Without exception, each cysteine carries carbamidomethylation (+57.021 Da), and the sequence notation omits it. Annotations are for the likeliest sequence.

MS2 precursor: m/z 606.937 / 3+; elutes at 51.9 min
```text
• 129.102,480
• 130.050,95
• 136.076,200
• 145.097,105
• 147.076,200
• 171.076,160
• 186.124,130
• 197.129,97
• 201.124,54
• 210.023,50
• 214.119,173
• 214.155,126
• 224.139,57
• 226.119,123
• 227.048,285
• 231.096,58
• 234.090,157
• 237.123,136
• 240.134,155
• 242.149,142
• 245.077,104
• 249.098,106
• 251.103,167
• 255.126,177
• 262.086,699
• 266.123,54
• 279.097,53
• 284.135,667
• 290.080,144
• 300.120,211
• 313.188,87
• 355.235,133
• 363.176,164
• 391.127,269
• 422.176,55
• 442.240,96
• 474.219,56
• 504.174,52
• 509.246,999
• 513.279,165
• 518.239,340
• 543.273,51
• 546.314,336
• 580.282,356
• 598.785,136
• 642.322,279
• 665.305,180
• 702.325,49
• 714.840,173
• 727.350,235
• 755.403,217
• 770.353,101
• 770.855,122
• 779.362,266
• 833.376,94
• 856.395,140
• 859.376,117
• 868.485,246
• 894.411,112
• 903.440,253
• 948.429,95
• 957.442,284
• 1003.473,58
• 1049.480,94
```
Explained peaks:
m/z 130.05: y(1)-NH3
m/z 147.08: y(1)
m/z 226.12: PQ internal
m/z 231.10: TE internal
m/z 234.09: a(2)
m/z 245.08: DE internal
m/z 255.13: y(4)++
m/z 262.09: b(2)
m/z 266.12: y(2)-H2O
m/z 284.14: y(2)
m/z 290.08: CE internal
m/z 363.18: PQH internal
m/z 391.13: b(3)
m/z 474.22: DEKT internal
m/z 504.17: CEVD internal
m/z 509.25: y(4)
m/z 543.27: y(9)++
m/z 580.28: y(5)
m/z 598.79: y(10)-H2O++
m/z 665.31: y(11)++
m/z 714.84: y(12)++
m/z 727.35: y(6)
m/z 770.35: y(13)-H2O++
m/z 770.86: y(13)-NH3++
m/z 779.36: y(13)++
m/z 856.40: y(7)
m/z 859.38: y(14)++
m/z 957.44: y(8)
Best match: TCEVDEKTEFAPQHQ
Conf.: 0.99
Mods: only the fixed ones | Formula: C76H115N21O29S | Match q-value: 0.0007 | Protein's organism: Nematostella vectensis | Termini: one end was not made by the enzyme

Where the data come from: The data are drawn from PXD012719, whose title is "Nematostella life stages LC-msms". The sample was prepared from Nematostella vectensis. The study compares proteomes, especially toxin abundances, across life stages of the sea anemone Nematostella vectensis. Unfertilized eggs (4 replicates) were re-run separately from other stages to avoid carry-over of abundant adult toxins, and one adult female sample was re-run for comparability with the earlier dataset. Enzyme: trypsin. Fragmentation: HCD; instrument: Q Exactive.